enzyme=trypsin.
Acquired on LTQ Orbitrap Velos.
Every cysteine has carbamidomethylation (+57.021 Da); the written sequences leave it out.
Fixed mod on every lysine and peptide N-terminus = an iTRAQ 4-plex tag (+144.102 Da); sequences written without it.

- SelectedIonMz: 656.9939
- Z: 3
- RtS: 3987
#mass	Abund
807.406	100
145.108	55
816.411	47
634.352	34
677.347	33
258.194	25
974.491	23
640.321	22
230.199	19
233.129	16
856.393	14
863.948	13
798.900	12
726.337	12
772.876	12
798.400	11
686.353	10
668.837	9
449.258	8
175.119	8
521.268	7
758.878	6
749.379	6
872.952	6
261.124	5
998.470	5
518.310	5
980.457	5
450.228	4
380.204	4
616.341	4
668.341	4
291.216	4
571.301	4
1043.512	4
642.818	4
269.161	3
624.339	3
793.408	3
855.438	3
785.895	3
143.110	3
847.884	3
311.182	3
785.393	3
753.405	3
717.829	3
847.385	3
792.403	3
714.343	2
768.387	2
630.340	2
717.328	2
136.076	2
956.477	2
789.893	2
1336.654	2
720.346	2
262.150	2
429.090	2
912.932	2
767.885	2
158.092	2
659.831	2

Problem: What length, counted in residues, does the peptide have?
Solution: Number of residues: 16.

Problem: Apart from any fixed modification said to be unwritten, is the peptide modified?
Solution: Yes - phosphorylation on S7.

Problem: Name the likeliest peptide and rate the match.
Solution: IPYPGRS[+79.9663]PQDLASTSR (prob. 99%)

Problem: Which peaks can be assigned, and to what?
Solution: y15-H3PO4++ 807.406 | cleaved tag 145.108 | y6 634.352 | y13-H3PO4++ 677.347 | b1 258.194 | y9 974.491 | a1 230.199 | internal PY-CO 233.129 | y15++ 856.393 | y13++ 726.337 | b7-H3PO4++ 449.258 | y1 175.119 | y5 521.268 | y14-H3PO4++ 758.878 | y7 749.379 | internal PY 261.124 | b3 518.310 | y4 450.228 | y6-H2O 616.341 | internal PYPGR 571.301 | y10-H3PO4 1043.512 | parent-H3PO4+++ 624.339 | y15-NH3++ 847.884 | internal PGR 311.182 | y13-NH3++ 717.829 | y15-H2O++ 847.385 | y13-H2O++ 717.328 | imm(Y) 136.076 | y9-H2O 956.477 | y2 262.150 | y1-NH3 158.092

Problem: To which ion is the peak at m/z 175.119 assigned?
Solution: You are looking at y1 at m/z 175.119, which corresponds to the last residue (R), charge 1+.